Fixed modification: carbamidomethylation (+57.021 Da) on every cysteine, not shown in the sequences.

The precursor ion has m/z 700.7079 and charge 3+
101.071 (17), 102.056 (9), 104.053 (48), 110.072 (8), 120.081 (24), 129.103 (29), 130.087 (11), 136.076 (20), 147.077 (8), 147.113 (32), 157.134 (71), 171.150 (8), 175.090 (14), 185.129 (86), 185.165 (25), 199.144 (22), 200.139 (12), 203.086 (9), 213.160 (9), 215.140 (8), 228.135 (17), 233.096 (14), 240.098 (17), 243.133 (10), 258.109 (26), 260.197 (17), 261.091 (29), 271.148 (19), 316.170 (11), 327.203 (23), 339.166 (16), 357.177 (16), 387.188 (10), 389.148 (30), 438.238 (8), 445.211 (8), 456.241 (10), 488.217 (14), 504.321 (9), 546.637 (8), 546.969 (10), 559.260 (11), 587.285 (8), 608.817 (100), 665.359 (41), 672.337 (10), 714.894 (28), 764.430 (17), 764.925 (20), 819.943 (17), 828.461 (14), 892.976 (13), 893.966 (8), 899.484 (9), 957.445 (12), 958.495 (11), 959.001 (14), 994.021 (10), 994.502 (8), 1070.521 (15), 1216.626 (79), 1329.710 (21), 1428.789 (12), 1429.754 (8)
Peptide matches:
- IAMEQVVLPDEQKDMLLK (confidence 99%)
Modified residues: none
Elemental formula: C92H158N22O29S2
Mass error: +0.6 ppm
Explained intensity: 83%
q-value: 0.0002
Protein match: AAA+ ATPase domain-containing protein (AXG93_146s1020, A0A176W7G6)
Organism: Marchantia polymorpha
Precursor neutral mass: 2099.102 Da
Residues whose order the peaks leave open: P9-D14, M15-L16
Ions assigned:
101.071  imm(Q)
102.056  imm(E)
104.053  imm(M)
129.103  y1-H2O
130.087  y1-NH3
147.113  y1
157.134  a2
171.150  int. VV-CO
175.090  int. AM-CO
185.129  b2
185.165  int. VL-CO
199.144  int. VV
200.139  int. QV-CO
203.086  int. AM
213.160  int. VL
228.135  int. QV
233.096  int. ME-CO
240.098  int. EQ-H2O
258.109  int. EQ
260.197  y2
261.091  int. ME
316.170  b3
327.203  int. QVV
339.166  int. EQV-H2O
357.177  int. EQV
389.148  int. MEQ
445.211  b4
488.217  int. MEQV
504.321  y4
608.817  y10++
665.359  y11++
672.337  b6
714.894  y12++
764.430  y13++
764.925  y13++ iso1
819.943  y14-NH3++
828.461  y14++
892.976  y15++
958.495  y16++
959.001  y16++ iso1
994.021  y17++
1216.626  y10
1329.710  y11
1428.789  y12

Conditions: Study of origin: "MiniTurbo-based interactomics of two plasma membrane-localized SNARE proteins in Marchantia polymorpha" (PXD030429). Taxon: Marchantia polymorpha. The sample was digested using trypsin. Instrument: Q Exactive (fragmentation by HCD).